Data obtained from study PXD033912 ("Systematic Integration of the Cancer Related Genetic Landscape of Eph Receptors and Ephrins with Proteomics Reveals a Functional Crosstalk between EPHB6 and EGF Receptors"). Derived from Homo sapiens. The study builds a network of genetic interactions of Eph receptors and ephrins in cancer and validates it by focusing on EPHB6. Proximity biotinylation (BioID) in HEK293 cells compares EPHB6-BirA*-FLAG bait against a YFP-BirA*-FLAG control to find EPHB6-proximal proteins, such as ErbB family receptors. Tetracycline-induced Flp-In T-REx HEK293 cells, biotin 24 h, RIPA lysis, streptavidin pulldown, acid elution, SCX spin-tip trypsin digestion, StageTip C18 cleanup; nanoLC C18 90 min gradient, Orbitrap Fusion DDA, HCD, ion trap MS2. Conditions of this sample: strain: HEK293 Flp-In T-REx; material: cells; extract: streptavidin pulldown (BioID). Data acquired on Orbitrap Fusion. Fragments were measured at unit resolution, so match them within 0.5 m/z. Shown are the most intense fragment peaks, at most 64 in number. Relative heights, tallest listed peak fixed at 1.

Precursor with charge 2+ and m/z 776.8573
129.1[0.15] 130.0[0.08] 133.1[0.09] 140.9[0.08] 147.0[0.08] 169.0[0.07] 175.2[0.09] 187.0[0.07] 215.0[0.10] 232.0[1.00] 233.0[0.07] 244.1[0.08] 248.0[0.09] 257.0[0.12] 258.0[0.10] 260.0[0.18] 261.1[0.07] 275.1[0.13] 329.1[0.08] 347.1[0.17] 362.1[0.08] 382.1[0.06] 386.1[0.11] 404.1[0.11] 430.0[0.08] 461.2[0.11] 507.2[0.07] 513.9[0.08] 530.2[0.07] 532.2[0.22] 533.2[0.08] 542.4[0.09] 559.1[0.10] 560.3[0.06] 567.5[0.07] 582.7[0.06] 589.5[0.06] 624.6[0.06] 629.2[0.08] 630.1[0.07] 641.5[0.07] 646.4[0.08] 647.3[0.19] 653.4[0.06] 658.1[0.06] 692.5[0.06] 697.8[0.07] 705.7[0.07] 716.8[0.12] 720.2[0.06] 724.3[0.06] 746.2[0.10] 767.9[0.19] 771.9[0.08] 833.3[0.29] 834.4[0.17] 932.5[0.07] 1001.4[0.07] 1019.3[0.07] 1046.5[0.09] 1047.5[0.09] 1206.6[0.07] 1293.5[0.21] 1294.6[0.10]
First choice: C(+57.02)VSC(+57.02)NVSVDKEQK
Probability: 0.99
Elemental formula: C61H105N19O24S2
Calculated monoisotopic mass: 1551.7021 Da
Intensity explained: 58%
Backbone bonds with an ion: 10 of 12
Taxon: Homo sapiens
Order not fixed by the main ion series: C1-V2, V8-D9
Ion assignments:
  232.0 a2
  833.3 y7
  532.2 y4
  1293.5 y11
  647.3 y5 or y11 2+
  767.9 p-H2O 2+
  260.0 b2
  347.1 b3
  834.4 y7 isotope
  129.1 y1-H2O
  275.1 y2
  257.0 y2-H2O
  404.1 y3
  386.1 y3-H2O
  1294.6 y11 isotope
  746.2 y6
  1046.5 y9
  329.1 b3-H2O
  147.0 y1
  533.2 y4 isotope
  629.2 y5-H2O
  932.5 y8
  1206.6 y10
  507.2 b4
  720.2 b6